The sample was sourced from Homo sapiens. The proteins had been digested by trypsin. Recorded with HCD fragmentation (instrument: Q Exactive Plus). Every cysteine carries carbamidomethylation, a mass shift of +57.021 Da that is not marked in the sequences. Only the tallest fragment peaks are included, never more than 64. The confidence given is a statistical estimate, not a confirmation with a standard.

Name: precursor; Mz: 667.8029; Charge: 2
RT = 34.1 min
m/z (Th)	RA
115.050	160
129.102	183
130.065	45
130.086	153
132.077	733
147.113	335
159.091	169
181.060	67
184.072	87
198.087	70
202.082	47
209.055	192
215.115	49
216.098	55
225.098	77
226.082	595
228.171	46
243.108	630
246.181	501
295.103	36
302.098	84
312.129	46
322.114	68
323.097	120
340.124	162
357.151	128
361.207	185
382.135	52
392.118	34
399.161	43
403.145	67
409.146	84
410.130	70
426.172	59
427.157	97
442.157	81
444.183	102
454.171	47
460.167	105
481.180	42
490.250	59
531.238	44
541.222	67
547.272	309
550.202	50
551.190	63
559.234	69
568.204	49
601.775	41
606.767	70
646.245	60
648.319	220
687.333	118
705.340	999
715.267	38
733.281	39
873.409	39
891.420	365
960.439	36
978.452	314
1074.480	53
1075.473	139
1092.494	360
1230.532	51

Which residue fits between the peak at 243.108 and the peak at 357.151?
The gap comes to 114.043. The residue that fits is asparagine (N), residue mass 114.043.

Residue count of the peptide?
It has 12 residues.

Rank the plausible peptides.
NQNSWGTGEDVK - 99%

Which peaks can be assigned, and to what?
y1-H2O 129.102 | y1-NH3 130.086 | y1 147.113 | immonium W 159.091 | internal-NS-H2O 184.072 | internal-GTG-H2O 198.087 | internal-NS 202.082 | a2 215.115 | internal-GTG 216.098 | b2-H2O 225.098 | b2-NH3 226.082 | y2-H2O 228.171 | b2 243.108 | y2 246.181 | internal-GED 302.098 | b3-NH3 340.124 | b3 357.151 | y3 361.207 | internal-TGED 403.145 | b4-H2O 426.172 | b4-NH3 427.157 | b4 444.183 | y4 490.250 | y5 547.272 | y11-H2O^2+ 601.775 | y6 648.319 | y7-H2O 687.333 | y7 705.340 | y8-H2O 873.409 | y8 891.420 | y9-H2O 960.439 | y9 978.452 | y10-H2O 1074.480 | y10-NH3 1075.473 | y10 1092.494

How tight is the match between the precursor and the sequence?
The calculated m/z is 667.8022, so the error is +1.0 ppm.

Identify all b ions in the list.
b2, b3 and b4.

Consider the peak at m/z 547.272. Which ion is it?
mz=547.272; ion=y5; description=the last 5 residues (GEDVK), charge 1+